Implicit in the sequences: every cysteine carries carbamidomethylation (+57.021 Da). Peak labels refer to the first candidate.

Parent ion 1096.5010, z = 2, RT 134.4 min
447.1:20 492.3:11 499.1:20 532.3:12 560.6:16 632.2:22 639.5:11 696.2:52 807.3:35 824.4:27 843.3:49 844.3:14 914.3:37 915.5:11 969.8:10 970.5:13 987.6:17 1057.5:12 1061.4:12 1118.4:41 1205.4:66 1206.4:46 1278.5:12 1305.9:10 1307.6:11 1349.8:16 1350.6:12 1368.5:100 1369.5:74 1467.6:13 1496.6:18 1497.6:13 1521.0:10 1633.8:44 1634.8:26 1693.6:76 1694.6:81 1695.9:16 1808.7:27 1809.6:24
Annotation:
| m/z | ion |
|---|---|
| 1368.5 | y12 |
| 1694.6 | y15 isotope |
| 1693.6 | y15 |
| 1369.5 | y12 isotope |
| 1205.4 | y11 |
| 696.2 | y6 |
| 843.3 | y7 |
| 1206.4 | y11 isotope |
| 1118.4 | y10 |
| 914.3 | y8 |
| 807.3 | b8-NH3 |
| 1808.7 | y16 |
| 824.4 | b8 |
| 1809.6 | y16 isotope |
| 499.1 | b5 |
| 1496.6 | b14 |
| 987.6 | b9 |
| 844.3 | y7 isotope |
| 970.5 | b9-NH3 |
| 1497.6 | b14 isotope |
| 1467.6 | y13 |
| 1057.5 | b10-NH3 |
| 1278.5 | b12 |
| 1061.4 | y9 |
| 915.5 | y8 isotope |
| 492.3 | y4 |
Best match: NVGIDPEVYSGFAFGM(ox)GMER
Certainty: 80%
Not ruled out: NVGIDPEVYSGFAFGMGM(ox)ER (prob. 20%)
Organism: Escherichia coli | Observed mass: 2190.987 Da

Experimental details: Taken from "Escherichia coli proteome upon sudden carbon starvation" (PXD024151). This one is from Escherichia coli. Sample details: material: cells. Enzymatic digestion was performed using trypsin. Fragment spectra were generated by CID and measured on LTQ Orbitrap Elite. MS2 resolution: low (0.5 m/z tolerance).